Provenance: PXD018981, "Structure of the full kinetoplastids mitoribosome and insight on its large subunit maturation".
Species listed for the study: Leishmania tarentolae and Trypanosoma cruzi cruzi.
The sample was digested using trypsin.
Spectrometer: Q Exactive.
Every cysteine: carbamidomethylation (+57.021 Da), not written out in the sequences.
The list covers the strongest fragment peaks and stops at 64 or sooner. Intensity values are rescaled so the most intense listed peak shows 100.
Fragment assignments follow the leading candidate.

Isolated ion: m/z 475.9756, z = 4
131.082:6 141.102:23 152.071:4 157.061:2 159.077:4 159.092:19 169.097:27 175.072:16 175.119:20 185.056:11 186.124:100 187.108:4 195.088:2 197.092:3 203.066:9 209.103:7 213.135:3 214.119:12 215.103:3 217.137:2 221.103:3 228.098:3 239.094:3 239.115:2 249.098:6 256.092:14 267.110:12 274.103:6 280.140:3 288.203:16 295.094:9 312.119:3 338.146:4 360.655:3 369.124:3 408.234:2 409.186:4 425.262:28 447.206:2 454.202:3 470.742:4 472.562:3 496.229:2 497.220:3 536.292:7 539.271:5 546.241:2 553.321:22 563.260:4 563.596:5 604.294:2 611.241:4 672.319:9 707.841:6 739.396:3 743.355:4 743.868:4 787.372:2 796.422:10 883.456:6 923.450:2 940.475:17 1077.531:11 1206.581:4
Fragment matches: 175.119 is y1, 288.203 is y2, 425.262 is y3, 213.135 is y3++, 553.321 is y4, 739.396 is y5, 796.422 is y6, 883.456 is y7, 940.475 is y8, 470.742 is y8++, 1077.531 is y9, 539.271 is y9++, 1206.581 is y10, 672.319 is y11++, 707.841 is y12++, 743.355 is y13++, 563.260 is y15+++, 214.119 is b2, 408.234 is y3-NH3, 536.292 is y4-NH3, 923.450 is y8-NH3, 197.092 is b2-NH3, 312.119 is b3-NH3, 186.124 is a2, 131.082 is int. SA-CO, 159.077 is int. SA, 175.072 is int. DS-CO, 185.056 is int. DS-H2O, 187.108 is int. VD-CO, 195.088 is int. HG, 203.066 is int. DS, 209.103 is int. AH, 215.103 is int. VD, 239.115 is int. HE-CO, 249.098 is int. HE-H2O, 256.092 is int. DSA-H2O, 267.110 is int. HE, 274.103 is int. DSA, 280.140 is int. AAH, 338.146 is int. AHE, 409.186 is int. AAHE, 159.092 is Imm-W, 563.596 is y15+++ iso1
What it could be:
- NVDSAAHEHGSGWQHLR: 99%
Modifications: none
Calculated monoisotopic mass: 1899.8725 Da
Mass error: +0.4 ppm
Matched intensity: 80%
Cleavages seen: 14 of 16
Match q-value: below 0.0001
Source protein: Uncharacterized protein (LtaPh_3633600, A0A640L0U1)
Observed mass: 1899.873 Da
Residues whose order the peaks leave open: N1-V2, D3-S4